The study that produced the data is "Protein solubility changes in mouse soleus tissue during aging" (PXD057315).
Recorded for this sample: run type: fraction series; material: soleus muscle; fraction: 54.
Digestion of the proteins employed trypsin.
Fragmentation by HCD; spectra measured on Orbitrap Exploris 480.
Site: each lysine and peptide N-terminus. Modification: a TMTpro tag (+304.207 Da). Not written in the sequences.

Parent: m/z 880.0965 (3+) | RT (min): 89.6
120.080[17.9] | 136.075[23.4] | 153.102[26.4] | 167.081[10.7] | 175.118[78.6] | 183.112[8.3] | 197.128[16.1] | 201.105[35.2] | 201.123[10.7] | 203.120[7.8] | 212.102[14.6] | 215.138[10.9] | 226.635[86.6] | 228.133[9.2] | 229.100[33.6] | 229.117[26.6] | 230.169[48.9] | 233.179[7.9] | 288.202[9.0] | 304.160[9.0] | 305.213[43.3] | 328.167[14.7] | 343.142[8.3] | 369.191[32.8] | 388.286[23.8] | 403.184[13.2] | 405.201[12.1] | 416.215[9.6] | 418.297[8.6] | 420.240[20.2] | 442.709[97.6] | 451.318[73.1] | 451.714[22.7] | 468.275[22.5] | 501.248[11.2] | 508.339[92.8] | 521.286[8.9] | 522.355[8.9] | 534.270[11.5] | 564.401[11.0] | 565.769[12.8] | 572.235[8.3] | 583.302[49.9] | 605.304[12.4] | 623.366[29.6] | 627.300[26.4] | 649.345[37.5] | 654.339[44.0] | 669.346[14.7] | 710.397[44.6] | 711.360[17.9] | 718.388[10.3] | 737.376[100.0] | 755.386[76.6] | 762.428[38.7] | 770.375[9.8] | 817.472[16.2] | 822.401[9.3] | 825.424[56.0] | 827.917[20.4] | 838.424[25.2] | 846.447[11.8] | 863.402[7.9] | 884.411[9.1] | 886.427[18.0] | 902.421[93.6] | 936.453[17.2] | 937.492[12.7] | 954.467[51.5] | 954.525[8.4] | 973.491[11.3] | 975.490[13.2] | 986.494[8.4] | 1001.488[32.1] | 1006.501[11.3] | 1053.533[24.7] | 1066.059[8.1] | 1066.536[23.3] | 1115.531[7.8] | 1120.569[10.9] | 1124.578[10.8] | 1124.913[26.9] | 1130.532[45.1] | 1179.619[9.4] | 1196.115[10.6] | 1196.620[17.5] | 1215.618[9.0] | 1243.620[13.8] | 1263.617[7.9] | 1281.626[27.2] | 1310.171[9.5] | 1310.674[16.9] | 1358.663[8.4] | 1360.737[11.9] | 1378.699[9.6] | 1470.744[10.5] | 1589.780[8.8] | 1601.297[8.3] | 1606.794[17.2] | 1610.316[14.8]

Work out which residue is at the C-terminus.
Lysine [K].

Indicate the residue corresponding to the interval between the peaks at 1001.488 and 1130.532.
Here the gap is 129.044, a match for glutamate (E) with its residue mass of 129.043.

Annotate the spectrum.
451.318: y1; 508.339: y2; 623.366: y3; 710.397: y4; 825.424: y5; 954.467: y6; 1053.533: y7; 1281.626: y9; 468.275: b1; 583.302: b2; 654.339: b3; 755.386: b4; 902.421: b5; 1001.488: b6; 1130.532: b7; 1243.620: b8; 936.453: y6-H2O; 1263.617: y9-H2O; 737.376: b4-H2O; 838.424: b5-CH4SO; 884.411: b5-H2O; 937.492: b6-CH4SO; 1066.536: b7-CH4SO; 1179.619: b8-CH4SO; 973.491: a6; 1215.618: a8; 328.167: internal-PMV; 343.142: internal-NPM; 572.235: internal-PMVED; 136.075: Y immonium; 305.213: cleaved tag

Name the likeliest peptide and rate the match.
YDATM[Oxidation]VEINPMVEDSDGK [99%]

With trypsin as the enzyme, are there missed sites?
No, none.

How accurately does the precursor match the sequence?
Taking 880.1006 as the calculated m/z, the error equals -4.6 ppm.

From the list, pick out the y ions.
y1, y2, y3, y4, y5, y6, y7 and y9.

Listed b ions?
b1, b2, b3, b4, b5, b6, b7 and b8.